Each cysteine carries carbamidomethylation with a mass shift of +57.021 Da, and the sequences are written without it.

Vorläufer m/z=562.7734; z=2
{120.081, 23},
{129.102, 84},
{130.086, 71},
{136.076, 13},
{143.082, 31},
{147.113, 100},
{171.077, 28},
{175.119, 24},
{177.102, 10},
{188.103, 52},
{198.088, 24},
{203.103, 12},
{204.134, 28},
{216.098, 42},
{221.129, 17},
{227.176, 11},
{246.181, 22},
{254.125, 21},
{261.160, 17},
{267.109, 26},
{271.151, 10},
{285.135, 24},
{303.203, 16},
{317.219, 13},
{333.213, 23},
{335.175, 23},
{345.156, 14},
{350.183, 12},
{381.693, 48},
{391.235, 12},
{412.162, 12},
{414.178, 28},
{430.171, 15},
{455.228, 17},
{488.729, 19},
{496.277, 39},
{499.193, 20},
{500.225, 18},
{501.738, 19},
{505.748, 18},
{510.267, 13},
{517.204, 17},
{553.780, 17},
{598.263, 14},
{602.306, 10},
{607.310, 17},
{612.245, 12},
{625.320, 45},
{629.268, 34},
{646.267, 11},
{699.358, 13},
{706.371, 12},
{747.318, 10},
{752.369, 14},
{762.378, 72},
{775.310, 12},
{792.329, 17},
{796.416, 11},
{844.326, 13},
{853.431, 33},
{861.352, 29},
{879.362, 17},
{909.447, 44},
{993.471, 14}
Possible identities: {"NTFHQ[Deamidated]YSVK": 0.99}
Modified residues: deamidation on Q5 | Precursor error: +2.2 ppm | Backbone bonds with an ion: 8 of 8 | Protein: Protein S100-A9 (S100A9, P06702) | Observed mass: 1123.532 Da | Order not shown by the fragments: none
Peak labels:
{120.081, 23} (Imm-F),
{129.102, 84} (y1-18),
{130.086, 71} (y1-17),
{136.076, 13} (Imm-Y),
{143.082, 31} (n/a),
{147.113, 100} (y1),
{171.077, 28} (n/a),
{175.119, 24} (n/a),
{177.102, 10} (n/a),
{188.103, 52} (a2),
{198.088, 24} (b2-18),
{203.103, 12} (n/a),
{204.134, 28} (n/a),
{216.098, 42} (b2),
{221.129, 17} (n/a),
{227.176, 11} (n/a),
{246.181, 22} (y2),
{254.125, 21} (n/a),
{261.160, 17} (n/a),
{267.109, 26} (internal HQ[Deamidated]),
{271.151, 10} (n/a),
{285.135, 24} (internal FH),
{303.203, 16} (n/a),
{317.219, 13} (n/a),
{333.213, 23} (y3),
{335.175, 23} (a3),
{345.156, 14} (b3-18),
{350.183, 12} (n/a),
{381.693, 48} (y6^2),
{391.235, 12} (n/a),
{412.162, 12} (n/a),
{414.178, 28} (internal FHQ[Deamidated]),
{430.171, 15} (internal HQ[Deamidated]Y),
{455.228, 17} (y7^2),
{488.729, 19} (n/a),
{496.277, 39} (y4),
{499.193, 20} (n/a),
{500.225, 18} (b4),
{501.738, 19} (n/a),
{505.748, 18} (y8^2),
{510.267, 13} (n/a),
{517.204, 17} (internal HQ[Deamidated]YS),
{553.780, 17} (n/a),
{598.263, 14} (n/a),
{602.306, 10} (n/a),
{607.310, 17} (y5-18),
{612.245, 12} (b5-17),
{625.320, 45} (y5),
{629.268, 34} (b5),
{646.267, 11} (n/a),
{699.358, 13} (n/a),
{706.371, 12} (n/a),
{747.318, 10} (n/a),
{752.369, 14} (n/a),
{762.378, 72} (y6),
{775.310, 12} (b6-17),
{792.329, 17} (b6),
{796.416, 11} (n/a),
{844.326, 13} (n/a),
{853.431, 33} (n/a),
{861.352, 29} (b7-18),
{879.362, 17} (b7),
{909.447, 44} (y7),
{993.471, 14} (y8-17)

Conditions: This sample is of Homo sapiens origin. Recorded for this sample: clinical group: histologically normal; time: adult; material: monocytes; extract: basic reversed-phase peptide fractionation; method: basic reversed-phase fractionation, LTQ Orbitrap Elite; fraction: 22. Ions fragmented via HCD.